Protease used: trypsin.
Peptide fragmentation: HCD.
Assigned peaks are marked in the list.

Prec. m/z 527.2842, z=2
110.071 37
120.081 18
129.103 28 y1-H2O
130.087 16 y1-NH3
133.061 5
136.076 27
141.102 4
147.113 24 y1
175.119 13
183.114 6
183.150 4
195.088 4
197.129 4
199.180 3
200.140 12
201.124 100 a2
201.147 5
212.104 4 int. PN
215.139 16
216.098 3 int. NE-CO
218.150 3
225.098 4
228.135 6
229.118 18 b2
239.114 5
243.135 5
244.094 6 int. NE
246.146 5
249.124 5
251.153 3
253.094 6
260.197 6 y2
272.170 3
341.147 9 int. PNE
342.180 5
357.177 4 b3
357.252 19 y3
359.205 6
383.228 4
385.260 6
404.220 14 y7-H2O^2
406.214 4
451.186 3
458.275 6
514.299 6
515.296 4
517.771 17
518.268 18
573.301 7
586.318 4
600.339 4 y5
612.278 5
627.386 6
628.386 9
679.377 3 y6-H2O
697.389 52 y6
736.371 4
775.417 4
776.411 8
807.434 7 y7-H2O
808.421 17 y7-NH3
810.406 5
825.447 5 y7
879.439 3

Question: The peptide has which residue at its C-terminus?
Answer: Lysine, K.

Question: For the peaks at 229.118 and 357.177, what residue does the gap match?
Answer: The gap is 128.059, which matches glutamine (Q), residue mass 128.059.

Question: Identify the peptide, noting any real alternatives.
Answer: {"DIQPNEPLK": "99%"}